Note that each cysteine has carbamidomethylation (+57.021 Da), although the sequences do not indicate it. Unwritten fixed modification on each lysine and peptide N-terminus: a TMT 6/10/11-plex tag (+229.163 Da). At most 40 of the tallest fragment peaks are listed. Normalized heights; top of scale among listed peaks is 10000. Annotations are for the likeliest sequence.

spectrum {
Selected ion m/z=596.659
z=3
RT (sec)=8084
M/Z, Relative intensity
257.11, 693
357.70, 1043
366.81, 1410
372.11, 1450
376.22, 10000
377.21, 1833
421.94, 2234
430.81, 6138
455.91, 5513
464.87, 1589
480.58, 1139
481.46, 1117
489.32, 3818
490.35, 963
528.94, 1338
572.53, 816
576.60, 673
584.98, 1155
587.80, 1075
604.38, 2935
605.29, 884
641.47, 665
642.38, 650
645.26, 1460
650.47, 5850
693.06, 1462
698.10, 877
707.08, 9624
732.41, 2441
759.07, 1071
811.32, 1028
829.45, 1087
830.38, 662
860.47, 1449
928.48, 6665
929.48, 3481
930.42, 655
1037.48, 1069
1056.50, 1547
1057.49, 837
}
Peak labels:
| m/z | ion |
|---|---|
| 376.22 | y1 +K |
| 489.32 | y2 +I |
| 604.38 | y3 +D |
| 732.41 | y4 +Q |
| 366.81 | y4++ |
| 860.47 | y5 +Q |
| 430.81 | y5++ |
| 480.58 | y6++ +V |
| 572.53 | y8++ +PS |
| 645.26 | b3 +WND |
| 829.45 | b5 +PS |
| 928.48 | b6 +V |
| 464.87 | b6++ |
| 1056.50 | b7 +Q |
| 528.94 | b7++ |
| 650.47 | b9++ +QD |
| 707.08 | b10++ +I |
| 421.94 | y5-H2O++ |
| 811.32 | b5-H2O |
| 455.91 | b6-H2O++ |
| 641.47 | b9-H2O++ |
| 698.10 | b10-H2O++ |
| 377.21 | y1 isotope |
| 490.35 | y2 isotope |
| 605.29 | y3 isotope |
| 830.38 | b5 isotope |
| 929.48 | b6 isotope |
| 1057.49 | b7 isotope |
Call: WNDPSVQQDIK
Probability correct: 99%
Could also be: -
Modifications: only the fixed ones | Molecular formula: C74[13C]8H128N18[15N]2O24 | Monoisotopic mass: 1786.9619 Da | Share of listed intensity explained: 87% | Backbone bonds with an ion: 7 of 10 | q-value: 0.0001 | Protein: Endoplasmic reticulum chaperone BiP (Hspa5, P06761) | Position in protein: 103-113 | Termini: one end was not made by the enzyme

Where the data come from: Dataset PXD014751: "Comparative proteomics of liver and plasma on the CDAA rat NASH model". This one is from Rattus norvegicus. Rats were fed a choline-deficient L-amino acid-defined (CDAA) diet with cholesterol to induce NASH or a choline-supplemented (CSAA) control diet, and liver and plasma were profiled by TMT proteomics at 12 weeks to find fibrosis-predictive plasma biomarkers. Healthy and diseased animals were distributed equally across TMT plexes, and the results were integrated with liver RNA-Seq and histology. The sample: strain: Han Wistar (RjHan:WI); time: 12 weeks on diet; diet: CDAA and CSAA animals mixed in one TMT plex. The digest was prepared with trypsin. The measurements used Orbitrap Fusion Lumos as the mass spectrometer and CID for fragmentation. Fragment m/z values are accurate only to about 0.5.